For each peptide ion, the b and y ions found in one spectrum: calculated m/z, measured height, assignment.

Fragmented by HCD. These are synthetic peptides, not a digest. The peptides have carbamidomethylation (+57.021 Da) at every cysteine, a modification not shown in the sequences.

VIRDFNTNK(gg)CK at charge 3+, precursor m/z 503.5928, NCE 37
147.113 44 y1+
213.160 8 b2+
242.648 6 b4++
307.143 92 y2+
369.261 11 b3+
373.203 5 b6++
484.288 57 b4+
549.281 60 y3+
631.356 44 b5+
648.809 13 y9++
663.324 35 y4+
705.351 10 y10++
745.399 100 b6+
764.372 23 y5+
846.447 10 b7+
878.415 6 y6+
960.490 16 b8+

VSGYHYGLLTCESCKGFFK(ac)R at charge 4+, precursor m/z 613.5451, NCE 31
175.119 12 y1+
187.108 11 b2+
345.224 8 y2+
412.742 4 y6++
492.293 16 y3+
492.758 7 y7++
536.274 11 y8++
600.795 11 y9++
680.810 30 y10++
682.329 35 y16+++
696.383 54 y5+
731.334 58 y11++
755.691 22 y18+++
764.336 11 b7+
784.702 100 y19+++
787.876 19 y12++
824.478 14 y6+
844.418 5 y13++
872.929 50 y14++
877.420 18 b8+
954.461 41 y15++
984.508 12 y7+
990.504 5 b9+
1022.990 3 y16++
1071.540 15 y8+
1200.583 9 y9+
1360.614 4 y10+
1461.661 3 y11+

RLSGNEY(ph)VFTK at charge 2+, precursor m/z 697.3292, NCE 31
147.113 56 y1+
248.160 80 y2+
270.192 17 b2+
357.224 8 b3+
395.229 43 y3+
414.246 2 b4+
450.684 36 b7++
494.297 9 y4+
500.218 5 b8++
528.289 9 b5+
624.276 9 b10++
657.331 100 b6+
737.327 6 y5+
866.370 1 y6+
900.361 58 b7+
999.430 89 b8+
1037.434 5 y8+
1124.466 9 y9+
1146.498 75 b9+
1237.550 5 y10+
1247.546 16 b10+

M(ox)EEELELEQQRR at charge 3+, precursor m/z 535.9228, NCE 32
175.119 9 y1+
277.085 9 b2+
294.172 10 y4++
358.694 5 y5++
406.128 5 b3+
415.236 30 y6++
479.757 41 y7++
535.170 1 b4+
536.299 54 y8++
587.337 3 y4+
600.820 71 y9++
665.341 100 y10++
729.863 43 y11++

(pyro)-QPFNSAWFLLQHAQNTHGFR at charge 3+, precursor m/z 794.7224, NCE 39
175.119 60 y1+
209.092 68 b2+
322.187 11 y2+
356.160 12 b3+
379.209 62 y3+
465.731 4 y8++
470.203 23 b4+
516.268 39 y4+
534.260 45 y9++
557.235 28 b5+
598.289 9 y10++
617.315 26 y5+
654.831 13 y11++
711.373 19 y12++
731.358 34 y6+
784.908 11 y13++
859.417 57 y7+
877.947 7 y14++
930.454 100 y8+
1067.513 99 y9+
1195.572 57 y10+
1308.656 37 y11+
1421.740 18 y12+

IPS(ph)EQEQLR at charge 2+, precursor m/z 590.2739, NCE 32
175.119 14 y1+
211.144 10 b2+
288.203 9 y2+
337.185 2 y5++
378.142 2 b3+
416.262 13 y3+
533.732 100 y8++
545.304 20 y4+
673.363 20 y5+
802.405 17 y6+
1066.456 3 y8+

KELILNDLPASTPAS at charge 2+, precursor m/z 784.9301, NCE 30
177.087 2 y2+
258.145 2 b2+
274.140 100 y3+
371.229 4 b3+
375.187 10 y4+
470.279 1 b8++
484.313 6 b4+
518.805 2 b9++
554.324 2 b10++
597.397 6 b5+
630.309 14 y7+
711.440 2 b6+
743.393 1 y8+
826.467 10 b7+
939.551 31 b8+
1036.604 1 b9+
1107.641 9 b10+
1194.673 4 b11+
1295.721 19 b12+

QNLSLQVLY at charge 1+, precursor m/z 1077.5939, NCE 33
182.081 5 y1+
243.109 100 b2+
295.165 11 y2+
356.193 97 b3+
443.225 45 b4+
556.309 37 b5+
684.367 27 b6+
783.436 15 b7+
896.520 3 b8+

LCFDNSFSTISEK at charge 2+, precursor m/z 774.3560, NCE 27
147.113 7 y1+
274.122 95 b2+
276.155 5 y2+
363.187 42 y3+
421.190 7 b3+
476.271 11 y4+
536.217 7 b4+
577.319 13 y5+
637.799 3 y11++
650.260 3 b5+
664.351 27 y6+
717.814 25 y12++
737.292 3 b6+
811.420 24 y7+
898.452 23 y8+
1012.495 23 y9+
1127.521 42 y10+
1274.590 100 y11+
1434.621 5 y12+

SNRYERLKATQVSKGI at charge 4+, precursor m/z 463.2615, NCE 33
132.102 27 y1+
189.123 24 y2+
202.082 3 b2+
252.163 5 y5++
317.218 38 y3+
358.183 8 b3+
373.540 13 b9+++
402.235 2 y8++
403.699 32 b6++
404.250 100 y4+
407.223 17 b10+++
449.909 13 b11+++
460.241 32 b7++
482.932 5 b12+++
498.288 2 y13+++
503.319 59 y5+
511.943 5 b13+++
524.288 56 b8++
554.641 8 b14+++
559.807 35 b9++
573.648 36 b15+++
588.336 22 y15+++
610.331 29 b10++
631.377 8 y6+
650.289 6 b5+
674.360 62 b11++
723.894 21 b12++
767.410 30 b13++

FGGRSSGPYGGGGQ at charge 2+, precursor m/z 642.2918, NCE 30
147.076 100 y1+
204.098 40 y2+
205.097 5 b2+
261.119 22 y3+
318.141 23 y4+
375.162 39 y5+
418.220 11 b4+
505.252 9 b5+
538.226 5 y6+
540.747 7 b12++
569.257 13 b13++
592.284 14 b6+
635.278 14 y7+
649.305 22 b7+
692.300 10 y8+
746.358 6 b8+
909.421 66 b9+
966.443 37 b10+
1023.464 34 b11+
1079.486 7 y12+
1080.486 35 b12+
1137.507 42 b13+

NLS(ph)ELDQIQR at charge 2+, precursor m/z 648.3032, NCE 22
175.119 28 y1+
228.134 64 b2+
303.178 37 y2+
386.719 2 y6++
395.133 13 b3+
416.262 23 y3+
524.175 15 b4+
534.740 4 y8++
544.320 25 y4+
637.259 13 b5+
659.347 72 y5+
752.286 10 b6+
772.431 41 y6+
880.345 6 b7+
901.474 32 y7+
993.429 8 b8+
1068.472 100 y8+
1121.487 6 b9+